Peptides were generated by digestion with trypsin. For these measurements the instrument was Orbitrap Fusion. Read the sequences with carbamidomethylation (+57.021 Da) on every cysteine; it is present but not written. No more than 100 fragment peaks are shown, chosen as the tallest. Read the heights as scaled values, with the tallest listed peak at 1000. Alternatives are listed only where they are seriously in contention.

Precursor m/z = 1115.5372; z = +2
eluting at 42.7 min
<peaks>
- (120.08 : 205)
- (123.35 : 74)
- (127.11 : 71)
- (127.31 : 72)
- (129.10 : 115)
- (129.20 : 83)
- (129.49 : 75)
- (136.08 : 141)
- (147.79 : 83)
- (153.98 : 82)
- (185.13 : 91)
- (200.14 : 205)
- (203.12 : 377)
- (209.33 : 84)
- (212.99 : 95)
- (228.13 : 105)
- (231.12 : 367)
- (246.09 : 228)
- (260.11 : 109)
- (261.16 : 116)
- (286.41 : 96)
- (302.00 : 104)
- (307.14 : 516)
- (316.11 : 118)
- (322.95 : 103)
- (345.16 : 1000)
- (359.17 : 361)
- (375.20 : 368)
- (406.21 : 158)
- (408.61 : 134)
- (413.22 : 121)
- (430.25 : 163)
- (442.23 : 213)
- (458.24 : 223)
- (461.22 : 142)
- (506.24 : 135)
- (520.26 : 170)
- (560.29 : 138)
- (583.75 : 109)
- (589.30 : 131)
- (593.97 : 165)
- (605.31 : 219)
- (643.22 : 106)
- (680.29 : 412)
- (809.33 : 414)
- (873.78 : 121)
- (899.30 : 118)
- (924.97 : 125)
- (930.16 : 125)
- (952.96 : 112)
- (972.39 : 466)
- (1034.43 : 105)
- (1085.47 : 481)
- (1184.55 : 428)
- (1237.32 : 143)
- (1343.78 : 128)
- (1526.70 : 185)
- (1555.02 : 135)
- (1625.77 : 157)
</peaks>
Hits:
1. VMNLFVDNLVLYECNVCK (0.99)
Chemical formula: C98H156N24O29S3
Calculated mass: 2229.0632 Da
Cleavages seen: 13 of 17
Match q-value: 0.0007
Measured neutral mass: 2229.060 Da
Interpreted peaks: 307.14 is y2; 406.21 is y3; 520.26 is y4; 680.29 is y5; 809.33 is y6; 972.39 is y7; 1085.47 is y8; 1184.55 is y9; 1526.70 is y12; 1625.77 is y13; 231.12 is b2; 345.16 is b3; 458.24 is b4; 605.31 is b5; 129.10 is y1-H2O; 203.12 is a2; 430.25 is a4; 200.14 is NL-CO internal; 228.13 is NL internal; 246.09 is MN internal; 260.11 is VC internal; 261.16 is LF internal; 359.17 is MNL internal; 375.20 is NLF internal; 442.23 is VDNL internal; 506.24 is MNLF internal; 120.08 is imm(F); 136.08 is imm(Y)